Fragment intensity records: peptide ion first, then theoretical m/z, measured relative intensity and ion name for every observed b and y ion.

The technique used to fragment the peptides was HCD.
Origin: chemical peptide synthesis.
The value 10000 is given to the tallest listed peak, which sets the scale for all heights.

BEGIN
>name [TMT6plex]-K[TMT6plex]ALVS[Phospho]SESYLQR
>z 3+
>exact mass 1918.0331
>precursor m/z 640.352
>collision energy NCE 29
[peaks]
add_peak(386.278, 10000) = b3^2
add_peak(435.812, 6699) = b4^2
add_peak(175.119, 5601) = y1
add_peak(329.736, 4199) = b2^2
add_peak(882.432, 3401) = y7
add_peak(294.218, 1600) = b1^2
add_peak(579.325, 900) = y4
add_peak(627.349, 900) = b7^2
add_peak(1124.648, 900) = b6
add_peak(795.400, 700) = y6
add_peak(416.262, 600) = y3
add_peak(658.465, 600) = b2
add_peak(752.397, 600) = b9^2
add_peak(872.968, 600) = b11^2
add_peak(303.178, 400) = y2
add_peak(808.939, 400) = b10^2
add_peak(1049.430, 400) = y8
END

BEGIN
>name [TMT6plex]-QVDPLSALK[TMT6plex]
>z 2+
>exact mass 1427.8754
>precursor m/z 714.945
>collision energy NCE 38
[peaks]
add_peak(572.324, 10000) = b3
add_peak(358.229, 5698) = b1
add_peak(857.566, 5098) = y6
add_peak(376.276, 3799) = y1
add_peak(457.297, 2100) = b2
add_peak(489.360, 1600) = y2
add_peak(647.429, 1600) = y4
add_peak(560.397, 1100) = y3
add_peak(972.593, 700) = y7
add_peak(1071.661, 600) = y8
add_peak(782.461, 400) = b5
add_peak(869.493, 400) = b6
add_peak(940.530, 400) = b7
add_peak(669.377, 300) = b4
add_peak(760.513, 300) = y5
add_peak(1053.614, 300) = b8
END

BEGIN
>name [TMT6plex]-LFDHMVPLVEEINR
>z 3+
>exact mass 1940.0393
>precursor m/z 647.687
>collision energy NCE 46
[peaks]
add_peak(605.350, 10000) = b3
add_peak(371.708, 1700) = b4^2
add_peak(742.409, 1400) = b4
add_peak(343.254, 1200) = b1
add_peak(175.119, 900) = y1
add_peak(490.323, 900) = b2
add_peak(969.536, 900) = y8
add_peak(759.400, 700) = y6
add_peak(402.246, 500) = y3
add_peak(531.289, 500) = y4
add_peak(660.331, 500) = y5
add_peak(872.484, 400) = y7
add_peak(289.162, 200) = y2
END

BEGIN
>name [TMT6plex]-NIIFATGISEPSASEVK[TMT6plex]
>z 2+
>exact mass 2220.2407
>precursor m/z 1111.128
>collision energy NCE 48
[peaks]
add_peak(344.213, 10000) = b1
add_peak(457.297, 5000) = b2
add_peak(570.381, 2500) = b3
add_peak(376.276, 1500) = y1
add_peak(717.450, 1000) = b4
add_peak(475.344, 700) = y2
add_peak(788.487, 400) = b5
add_peak(946.541, 400) = y7
add_peak(604.387, 200) = y3
add_peak(691.419, 200) = y4
add_peak(762.456, 100) = y5
add_peak(889.534, 100) = b6
END

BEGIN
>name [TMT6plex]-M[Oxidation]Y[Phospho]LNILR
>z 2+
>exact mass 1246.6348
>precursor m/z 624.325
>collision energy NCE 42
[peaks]
add_peak(175.119, 10000) = y1
add_peak(288.203, 1899) = y2
add_peak(871.444, 1200) = y6
add_peak(847.362, 1000) = b4
add_peak(401.287, 900) = y3
add_peak(515.330, 600) = y4
add_peak(620.235, 600) = b2
add_peak(628.414, 600) = y5
add_peak(377.206, 400) = b1
add_peak(733.319, 200) = b3
add_peak(960.446, 100) = b5
END

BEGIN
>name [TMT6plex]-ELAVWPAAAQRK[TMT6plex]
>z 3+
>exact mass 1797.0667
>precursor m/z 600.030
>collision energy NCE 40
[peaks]
add_peak(642.402, 10000) = b4
add_peak(543.334, 9902) = b3
add_peak(970.600, 7402) = y7
add_peak(359.213, 5000) = b1
add_peak(472.297, 3601) = b2
add_peak(485.803, 3301) = y7^2
add_peak(828.482, 3301) = b5
add_peak(376.276, 3000) = y1
add_peak(1156.679, 2500) = y8
add_peak(578.843, 2200) = y8^2
add_peak(663.896, 1100) = y10^2
add_peak(720.438, 1100) = y11^2
add_peak(873.547, 1000) = y6
add_peak(628.377, 900) = y9^2
add_peak(1255.747, 800) = y9
add_peak(802.510, 700) = y5
add_peak(731.473, 500) = y4
add_peak(711.906, 400) = b11^2
add_peak(1326.784, 400) = y10
add_peak(401.758, 300) = y5^2
add_peak(996.572, 300) = b7
add_peak(330.721, 200) = y3^2
add_peak(366.240, 200) = y4^2
add_peak(532.377, 200) = y2
add_peak(660.435, 200) = y3
add_peak(1067.609, 200) = b8
add_peak(266.692, 100) = y2^2
add_peak(1266.704, 100) = b10
END

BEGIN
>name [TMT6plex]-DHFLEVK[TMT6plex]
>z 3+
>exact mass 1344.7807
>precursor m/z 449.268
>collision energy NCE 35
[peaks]
add_peak(482.256, 10000) = b2
add_peak(376.276, 4600) = y1
add_peak(604.387, 4099) = y3
add_peak(475.344, 3999) = y2
add_peak(315.166, 2900) = b3^2
add_peak(629.324, 2100) = b3
add_peak(241.632, 1801) = b2^2
add_peak(345.197, 1600) = b1
add_peak(717.471, 1300) = y4
add_peak(436.229, 900) = b5^2
add_peak(371.708, 700) = b4^2
add_peak(742.409, 300) = b4
add_peak(871.451, 100) = b5
END

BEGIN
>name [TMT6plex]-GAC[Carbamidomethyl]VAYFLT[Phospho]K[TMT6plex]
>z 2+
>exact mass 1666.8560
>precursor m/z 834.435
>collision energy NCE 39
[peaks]
add_peak(688.365, 10000) = b5
add_peak(518.259, 9199) = b3
add_peak(376.276, 7798) = y1
add_peak(617.328, 7202) = b4
add_peak(851.428, 6802) = b6
add_peak(998.497, 3799) = b7
add_peak(358.229, 3101) = b2
add_peak(287.192, 2500) = b1
add_peak(1111.581, 1100) = b8
END

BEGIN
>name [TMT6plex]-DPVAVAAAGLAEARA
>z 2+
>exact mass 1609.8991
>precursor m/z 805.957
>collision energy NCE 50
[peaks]
add_peak(345.197, 10000) = b1
add_peak(612.355, 4700) = b4
add_peak(246.156, 3301) = y2
add_peak(317.193, 2500) = y3
add_peak(541.318, 2500) = b3
add_peak(442.250, 2300) = b2
add_peak(711.424, 1801) = b5
add_peak(782.461, 1000) = b6
add_peak(829.453, 600) = y9
add_peak(446.236, 500) = y4
add_peak(758.416, 500) = y8
add_peak(1266.716, 500) = y14
add_peak(344.193, 400) = y7^2
add_peak(687.378, 400) = y7
add_peak(853.498, 400) = b7
add_peak(900.490, 300) = y10
add_peak(981.557, 300) = b9
add_peak(999.558, 300) = y11
add_peak(517.273, 200) = y5
add_peak(924.535, 200) = b8
add_peak(1070.595, 200) = y12
add_peak(630.357, 100) = y6
END

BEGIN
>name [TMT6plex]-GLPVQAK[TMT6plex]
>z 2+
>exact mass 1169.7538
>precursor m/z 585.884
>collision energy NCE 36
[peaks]
add_peak(771.493, 10000) = y5
add_peak(400.276, 7402) = b2
add_peak(287.192, 3401) = b1
add_peak(376.276, 2600) = y1
add_peak(575.371, 2600) = y3
add_peak(447.313, 2200) = y2
add_peak(724.456, 1801) = b5
add_peak(596.397, 1500) = b4
add_peak(674.440, 900) = y4
add_peak(884.577, 800) = y6
add_peak(795.493, 700) = b6
add_peak(497.328, 300) = b3
add_peak(442.792, 200) = y6^2
END

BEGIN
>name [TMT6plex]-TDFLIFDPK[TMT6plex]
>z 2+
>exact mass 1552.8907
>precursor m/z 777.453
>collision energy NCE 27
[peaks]
add_peak(473.328, 10000) = y2
add_peak(1081.577, 7598) = b7
add_peak(446.245, 900) = b2
add_peak(819.481, 900) = b5
add_peak(706.397, 700) = b4
add_peak(735.424, 600) = y4
add_peak(1108.660, 500) = y7
add_peak(593.313, 400) = b3
add_peak(588.355, 300) = y3
add_peak(848.508, 300) = y5
add_peak(966.550, 300) = b6
add_peak(331.218, 200) = b1
add_peak(961.592, 200) = y6
add_peak(376.276, 100) = y1
add_peak(1223.687, 100) = y8
END

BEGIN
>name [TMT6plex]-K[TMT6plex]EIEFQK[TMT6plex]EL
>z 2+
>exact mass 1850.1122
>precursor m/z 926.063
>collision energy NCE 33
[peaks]
add_peak(860.516, 10000) = b8^2
add_peak(795.995, 5601) = b7^2
add_peak(958.597, 3601) = b4
add_peak(587.428, 3201) = b1
add_peak(716.471, 3201) = b2
add_peak(893.529, 2400) = y5
add_peak(618.402, 2200) = y3
add_peak(1264.699, 2000) = y8
add_peak(1022.572, 1899) = y6
add_peak(829.555, 1801) = b3
add_peak(1135.656, 1500) = y7
add_peak(1105.666, 1000) = b5
add_peak(1233.724, 1000) = b6
add_peak(746.461, 900) = y4
END

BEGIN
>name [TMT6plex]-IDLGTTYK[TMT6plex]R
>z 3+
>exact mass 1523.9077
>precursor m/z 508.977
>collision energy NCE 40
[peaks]
add_peak(458.281, 10000) = b2
add_peak(534.324, 6899) = y7^2
add_peak(175.119, 4800) = y1
add_peak(628.387, 3601) = b4
add_peak(571.365, 2000) = b3
add_peak(675.905, 2000) = b8^2
add_peak(591.838, 1899) = y8^2
add_peak(343.254, 1801) = b1
add_peak(729.434, 1400) = b5
add_peak(954.557, 1100) = y6
add_peak(1182.668, 1000) = y8
add_peak(830.482, 800) = b6
add_peak(477.782, 700) = y6^2
add_peak(398.748, 500) = y4^2
add_peak(1067.641, 500) = y7
add_peak(348.224, 400) = y3^2
add_peak(796.488, 400) = y4
add_peak(993.545, 400) = b7
add_peak(449.271, 300) = y5^2
add_peak(695.440, 300) = y3
add_peak(897.536, 300) = y5
add_peak(266.692, 200) = y2^2
add_peak(532.377, 200) = y2
END